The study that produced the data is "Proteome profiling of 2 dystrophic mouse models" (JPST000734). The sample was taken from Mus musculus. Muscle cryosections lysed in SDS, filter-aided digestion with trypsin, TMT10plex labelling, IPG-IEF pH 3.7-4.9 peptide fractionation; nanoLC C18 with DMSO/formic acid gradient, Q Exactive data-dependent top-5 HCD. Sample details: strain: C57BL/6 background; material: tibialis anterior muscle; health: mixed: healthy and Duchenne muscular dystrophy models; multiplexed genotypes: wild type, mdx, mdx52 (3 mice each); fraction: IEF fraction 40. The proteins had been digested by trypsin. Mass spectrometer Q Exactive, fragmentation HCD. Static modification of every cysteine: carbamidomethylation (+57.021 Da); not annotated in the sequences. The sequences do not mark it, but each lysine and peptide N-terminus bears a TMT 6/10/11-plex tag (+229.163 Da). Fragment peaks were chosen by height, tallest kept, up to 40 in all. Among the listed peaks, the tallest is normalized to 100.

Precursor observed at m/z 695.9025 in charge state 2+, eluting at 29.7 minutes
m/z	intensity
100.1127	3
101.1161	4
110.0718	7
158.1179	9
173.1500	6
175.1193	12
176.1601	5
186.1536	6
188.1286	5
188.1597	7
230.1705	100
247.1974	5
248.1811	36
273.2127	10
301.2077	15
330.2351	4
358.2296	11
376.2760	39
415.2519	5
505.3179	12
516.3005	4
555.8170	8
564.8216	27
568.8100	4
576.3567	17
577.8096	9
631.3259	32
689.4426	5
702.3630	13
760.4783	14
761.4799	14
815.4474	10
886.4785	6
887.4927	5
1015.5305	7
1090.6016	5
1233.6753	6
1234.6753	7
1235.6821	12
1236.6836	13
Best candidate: AGGTN[Deamidated]ALAEK [confident]
Modified residues: deamidation on N5
Chemical formula: C54[13C]8H105N13[15N]2O20
Precursor error: +2.5 ppm
Intensity explained: 60%
Bonds covered: 9 of 9
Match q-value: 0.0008
Protein: Myosin light chain kinase 2, skeletal/cardiac muscle (Mylk2, Q8VCR8)
Precursor neutral mass: 1389.790 Da
Residues whose order the peaks leave open: none
Ion assignments: 230.1705 [intact tag]; 376.2760 [y1]; 631.3259 [b5]; 576.3567 [y3]; 301.2077 [b1]; 760.4783 [y5]; 702.3630 [b6]; 505.3179 [y2]; 358.2296 [b2]; 815.4474 [b7]; 273.2127 [a1]; 1015.5305 [b9]; 886.4785 [b8]; 415.2519 [b3]; 689.4426 [y4]; 1090.6016 [y9]; 330.2351 [a2]; 516.3005 [b4]